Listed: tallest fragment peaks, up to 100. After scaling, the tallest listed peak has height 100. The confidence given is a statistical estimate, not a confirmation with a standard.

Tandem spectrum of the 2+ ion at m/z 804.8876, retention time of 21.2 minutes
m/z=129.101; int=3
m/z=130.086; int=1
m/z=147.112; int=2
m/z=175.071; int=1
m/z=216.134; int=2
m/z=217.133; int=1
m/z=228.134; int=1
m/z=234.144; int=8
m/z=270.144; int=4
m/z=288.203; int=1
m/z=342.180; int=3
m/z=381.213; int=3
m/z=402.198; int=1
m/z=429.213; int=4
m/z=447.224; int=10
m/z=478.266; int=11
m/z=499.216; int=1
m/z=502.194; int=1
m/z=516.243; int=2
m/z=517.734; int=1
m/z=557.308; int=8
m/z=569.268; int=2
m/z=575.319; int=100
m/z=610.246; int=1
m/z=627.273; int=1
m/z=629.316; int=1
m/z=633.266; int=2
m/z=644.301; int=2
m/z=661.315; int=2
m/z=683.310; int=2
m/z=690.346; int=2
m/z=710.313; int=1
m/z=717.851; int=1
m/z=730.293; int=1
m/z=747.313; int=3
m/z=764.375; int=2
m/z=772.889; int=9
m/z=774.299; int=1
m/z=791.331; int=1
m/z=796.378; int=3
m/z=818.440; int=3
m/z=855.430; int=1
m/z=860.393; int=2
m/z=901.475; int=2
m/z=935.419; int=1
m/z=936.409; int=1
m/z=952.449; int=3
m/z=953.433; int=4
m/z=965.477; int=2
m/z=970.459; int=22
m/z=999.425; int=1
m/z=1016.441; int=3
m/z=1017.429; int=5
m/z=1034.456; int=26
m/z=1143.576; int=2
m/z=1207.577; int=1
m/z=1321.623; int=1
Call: SSLNNQM(ox)KDPPFSK
Confidence: very high
Chemical formula: C68H109N19O24S; Backbone bonds with an ion: 12 of 13; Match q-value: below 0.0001; From protein: Sister chromatid cohesion protein 1 (KIW84_050274, A0A9D4WI47); Observed mass: 1607.761 Da; Order taken from the database: none
Marked peaks: 147.112 = y1+, 234.144 = y2+, 381.213 = y3+, 478.266 = y4+, 575.319 = y5+, 690.346 = y6+, 818.440 = y7+, 965.477 = y8+, 1207.577 = y10+, 1321.623 = y11+, 661.315 = y11++, 717.851 = y12++, 175.071 = b2+, 402.198 = b4+, 516.243 = b5+, 644.301 = b6+, 791.331 = b7+, 1034.456 = b9+, 517.734 = b9++, 129.101 = y1-H2O+, 130.086 = y1-NH3+, 216.134 = y2-H2O+, 557.308 = y5-H2O+, 901.475 = y8-CH4SO+, 1143.576 = y10-CH4SO+, 629.316 = y11-CH4SO++, 270.144 = b3-H2O+, 499.216 = b5-NH3+, 627.273 = b6-NH3+, 855.430 = b8-CH4SO+, 970.459 = b9-CH4SO+, 1016.441 = b9-H2O+, 1017.429 = b9-NH3+, 772.889 = prec-CH4SO++, 796.378 = prec-NH3++, 228.134 = internal LN, 342.180 = internal LNN, 429.213 = internal SLNN

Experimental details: This sample is of Lathyrus oleraceus origin. Sample conditions: material: chloroplast membrane fraction; extract: sucrose gradient membrane fraction, in-gel tryptic digest. Digest: trypsin. These spectra were measured on Orbitrap Eclipse.